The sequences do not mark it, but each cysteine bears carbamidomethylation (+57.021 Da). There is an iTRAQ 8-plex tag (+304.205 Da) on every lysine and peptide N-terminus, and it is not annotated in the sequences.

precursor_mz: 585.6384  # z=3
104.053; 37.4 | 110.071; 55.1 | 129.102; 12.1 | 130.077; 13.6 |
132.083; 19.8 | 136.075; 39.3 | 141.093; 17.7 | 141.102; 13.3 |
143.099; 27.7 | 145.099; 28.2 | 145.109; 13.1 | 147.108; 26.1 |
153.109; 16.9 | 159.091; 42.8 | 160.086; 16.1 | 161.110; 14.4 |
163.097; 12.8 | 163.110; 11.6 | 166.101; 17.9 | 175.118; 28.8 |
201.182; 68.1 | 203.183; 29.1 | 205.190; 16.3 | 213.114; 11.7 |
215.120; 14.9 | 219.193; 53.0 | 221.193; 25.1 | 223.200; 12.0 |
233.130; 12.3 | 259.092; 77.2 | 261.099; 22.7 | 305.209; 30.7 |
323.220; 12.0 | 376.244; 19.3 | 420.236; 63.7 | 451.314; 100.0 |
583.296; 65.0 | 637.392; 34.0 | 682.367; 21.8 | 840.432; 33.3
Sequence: DYVTGMM[+15.9949]WK, probability 65%; alternatively DYVTGM[+15.9949]MWK, probability 35%
These differ only in where the modification sits.
Neutral mass: 1753.893 Da
Fragment ions for the first candidate: y1 451.314, y2 637.392, b1 420.236, b2 583.296, b3 682.367, b5 840.432, immonium M 104.053, immonium Y 136.075, immonium W 159.091, intact tag 305.209

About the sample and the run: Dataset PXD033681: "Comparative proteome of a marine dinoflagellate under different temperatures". The sample is from Prorocentrum donghaiense. The sample: material: cells; medium: K medium in filtered seawater (30 psu); itraq mix: 19, 22, 25 and 28 °C, two biological replicates each. The protease used was trypsin. The instrument was Q Exactive, and the fragmentation method was HCD.